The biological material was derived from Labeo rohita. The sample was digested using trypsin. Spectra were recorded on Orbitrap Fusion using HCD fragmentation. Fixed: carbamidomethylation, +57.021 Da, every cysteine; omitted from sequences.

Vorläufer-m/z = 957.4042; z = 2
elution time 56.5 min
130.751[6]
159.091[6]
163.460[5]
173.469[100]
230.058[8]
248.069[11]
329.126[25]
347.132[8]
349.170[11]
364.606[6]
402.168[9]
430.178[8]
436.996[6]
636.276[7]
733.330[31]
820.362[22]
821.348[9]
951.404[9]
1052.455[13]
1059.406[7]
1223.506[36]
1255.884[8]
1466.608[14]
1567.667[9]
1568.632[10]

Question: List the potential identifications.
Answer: CSVTGWGNTMSPTADSDK - 99%

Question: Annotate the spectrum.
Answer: 159.091 -> W immonium | 230.058 -> b2-H2O | 248.069 -> b2 | 329.126 -> b3-H2O | 347.132 -> b3 | 349.170 -> y3 | 430.178 -> b4-H2O | 636.276 -> y6 | 733.330 -> y7 | 820.362 -> y8 | 951.404 -> y9 | 1052.455 -> y10 | 1223.506 -> y12 | 1466.608 -> y14 | 1567.667 -> y15

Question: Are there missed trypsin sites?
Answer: Missed sites: 0.

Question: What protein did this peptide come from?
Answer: trypsin (ROHU_005031, A0A498LRA4), residues 136 to 153; the same sequence is also encoded elsewhere (other genes: 1).